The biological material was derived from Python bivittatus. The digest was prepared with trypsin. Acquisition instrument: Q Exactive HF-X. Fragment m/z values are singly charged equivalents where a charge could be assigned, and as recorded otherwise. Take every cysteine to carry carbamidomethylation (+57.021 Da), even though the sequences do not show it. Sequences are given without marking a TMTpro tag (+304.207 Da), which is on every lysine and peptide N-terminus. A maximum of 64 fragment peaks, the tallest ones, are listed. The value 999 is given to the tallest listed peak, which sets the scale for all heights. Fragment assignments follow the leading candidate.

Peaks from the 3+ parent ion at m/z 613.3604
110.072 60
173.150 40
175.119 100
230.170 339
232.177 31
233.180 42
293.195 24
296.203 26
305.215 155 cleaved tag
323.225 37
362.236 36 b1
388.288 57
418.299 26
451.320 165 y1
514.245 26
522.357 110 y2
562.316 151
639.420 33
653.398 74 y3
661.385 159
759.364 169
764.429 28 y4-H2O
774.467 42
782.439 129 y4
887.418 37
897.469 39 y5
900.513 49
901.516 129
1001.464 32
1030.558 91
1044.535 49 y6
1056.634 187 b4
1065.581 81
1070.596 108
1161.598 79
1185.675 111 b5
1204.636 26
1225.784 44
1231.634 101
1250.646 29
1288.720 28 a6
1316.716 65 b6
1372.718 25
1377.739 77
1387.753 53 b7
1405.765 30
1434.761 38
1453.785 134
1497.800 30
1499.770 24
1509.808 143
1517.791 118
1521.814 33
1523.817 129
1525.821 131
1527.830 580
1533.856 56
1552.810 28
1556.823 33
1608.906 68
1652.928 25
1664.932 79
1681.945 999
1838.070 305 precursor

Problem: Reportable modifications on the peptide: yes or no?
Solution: None.

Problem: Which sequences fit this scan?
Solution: GKFDEMAK
How sure: 0.99

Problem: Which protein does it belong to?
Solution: High mobility group protein B3 (HMGB3, A0A9F2R5V1), residues 58 to 65.

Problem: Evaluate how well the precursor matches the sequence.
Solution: Compared with the calculated m/z (613.3603), the error amounts to +0.2 ppm.